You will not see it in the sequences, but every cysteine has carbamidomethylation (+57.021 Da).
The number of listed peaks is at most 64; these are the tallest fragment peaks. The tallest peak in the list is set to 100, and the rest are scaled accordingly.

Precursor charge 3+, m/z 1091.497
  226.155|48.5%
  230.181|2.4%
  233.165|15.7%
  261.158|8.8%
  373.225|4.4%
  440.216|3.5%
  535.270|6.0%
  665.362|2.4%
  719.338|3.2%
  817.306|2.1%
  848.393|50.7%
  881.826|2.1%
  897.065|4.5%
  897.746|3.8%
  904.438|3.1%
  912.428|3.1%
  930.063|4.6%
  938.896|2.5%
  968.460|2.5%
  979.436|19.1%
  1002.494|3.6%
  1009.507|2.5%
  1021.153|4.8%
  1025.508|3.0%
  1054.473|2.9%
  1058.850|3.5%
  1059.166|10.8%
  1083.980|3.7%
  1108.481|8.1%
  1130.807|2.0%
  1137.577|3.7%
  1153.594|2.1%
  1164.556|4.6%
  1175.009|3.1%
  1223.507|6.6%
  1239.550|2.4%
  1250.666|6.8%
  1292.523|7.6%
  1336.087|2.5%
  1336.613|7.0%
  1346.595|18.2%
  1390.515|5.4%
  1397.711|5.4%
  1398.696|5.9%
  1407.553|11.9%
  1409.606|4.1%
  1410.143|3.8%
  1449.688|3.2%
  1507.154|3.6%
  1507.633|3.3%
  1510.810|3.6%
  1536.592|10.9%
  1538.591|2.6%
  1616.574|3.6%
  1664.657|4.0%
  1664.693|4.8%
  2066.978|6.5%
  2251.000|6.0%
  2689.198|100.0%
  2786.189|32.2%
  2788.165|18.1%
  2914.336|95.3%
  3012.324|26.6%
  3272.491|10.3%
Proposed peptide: IFPKPNLDITEEIKEDS(+79.97)DEMPSECISR
Confidence: 99%
Mods: phosphorylation on S17; Intensity explained: 71%; Cleavages seen: 9 of 26; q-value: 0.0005; From protein: RNA-binding region-containing protein 3 (RNPC3, Q96LT9); Position in protein: 365-391; Taxon: Homo sapiens
Peaks accounted for:
2689.198  y23-H3PO4
2914.336  y25-H3PO4
848.393  y7
226.155  int(PK)
3012.324  y25
979.436  y8
233.165  a2
1407.553  y12-H3PO4
1536.592  y13-H3PO4
3272.491  prec
261.158  b2
1108.481  y9
1292.523  y11-H3PO4
1250.666  b11-H2O
1223.507  y10
535.270  y4
1397.711  b12
1390.515  y11
1664.693  y14-H3PO4
373.225  int(FPK)
1510.810  b13
1616.574  y13-H2O
1058.850  prec-H3PO4+++
440.216  int(PNLD)
1025.508  b17++
665.362  int(PKPNLD)
1239.550  y21-H3PO4++
881.826  y14++

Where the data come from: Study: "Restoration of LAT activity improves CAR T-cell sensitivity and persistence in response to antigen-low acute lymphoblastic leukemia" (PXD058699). Species: Homo sapiens. The sample was digested using trypsin. Mass spectrometer used: Q Exactive HF-X. Fragment m/z values are singly charged equivalents where a charge could be assigned, and as recorded otherwise.